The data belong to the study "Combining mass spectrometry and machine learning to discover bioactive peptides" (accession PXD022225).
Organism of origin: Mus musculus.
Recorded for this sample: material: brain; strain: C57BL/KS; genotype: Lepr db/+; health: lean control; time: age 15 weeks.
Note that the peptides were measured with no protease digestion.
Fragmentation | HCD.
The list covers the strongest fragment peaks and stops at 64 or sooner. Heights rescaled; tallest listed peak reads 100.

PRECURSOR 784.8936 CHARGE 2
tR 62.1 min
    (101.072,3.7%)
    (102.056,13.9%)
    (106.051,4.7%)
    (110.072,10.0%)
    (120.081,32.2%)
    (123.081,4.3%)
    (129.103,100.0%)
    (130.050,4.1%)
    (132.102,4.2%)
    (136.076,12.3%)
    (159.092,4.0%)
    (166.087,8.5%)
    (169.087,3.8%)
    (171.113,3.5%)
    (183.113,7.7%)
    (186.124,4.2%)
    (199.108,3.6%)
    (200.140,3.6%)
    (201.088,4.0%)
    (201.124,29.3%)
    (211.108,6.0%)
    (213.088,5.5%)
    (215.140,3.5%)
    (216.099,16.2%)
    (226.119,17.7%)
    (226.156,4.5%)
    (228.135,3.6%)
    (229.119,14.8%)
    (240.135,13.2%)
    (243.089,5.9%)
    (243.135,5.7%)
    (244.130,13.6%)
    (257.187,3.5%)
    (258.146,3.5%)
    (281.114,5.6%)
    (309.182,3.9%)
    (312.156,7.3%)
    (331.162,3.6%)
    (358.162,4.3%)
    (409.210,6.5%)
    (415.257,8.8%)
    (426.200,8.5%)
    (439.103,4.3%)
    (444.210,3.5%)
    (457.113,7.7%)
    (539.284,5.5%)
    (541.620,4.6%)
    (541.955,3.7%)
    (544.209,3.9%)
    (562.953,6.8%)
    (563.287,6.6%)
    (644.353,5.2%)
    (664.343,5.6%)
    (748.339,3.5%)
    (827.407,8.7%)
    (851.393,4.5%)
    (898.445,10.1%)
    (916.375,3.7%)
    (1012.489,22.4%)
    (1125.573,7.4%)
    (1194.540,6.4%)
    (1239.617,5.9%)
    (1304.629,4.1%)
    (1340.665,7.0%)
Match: EVTNLNAYRENVF
Reliability: confident, 99%
Mods: none
Calculated monoisotopic mass: 1567.7631 Da
Precursor mass error: +6.1 ppm
Intensity explained: 39%
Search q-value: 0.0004
Protein match: Acidic leucine-rich nuclear phosphoprotein 32 family member A (Anp32a, O35381)
Protein's organism: Mus musculus
Precursor neutral mass: 1567.773 Da
Stretches of unproven order: E1-V2, R9-N11
Peak labels: a1+ 102.056; Imm-F 120.081; Imm-Y 136.076; y1+ 166.087; a2+ 201.124; b2-H2O+ 211.108; b2+ 229.119; b3-H2O+ 312.156; b4-H2O+ 426.200; b4+ 444.210; b5-H2O+ 539.284; y9++ 563.287; y5+ 664.343; y6+ 827.407; y7+ 898.445; y8+ 1012.489; y9+ 1125.573; y10+ 1239.617; b11+ 1304.629; y11+ 1340.665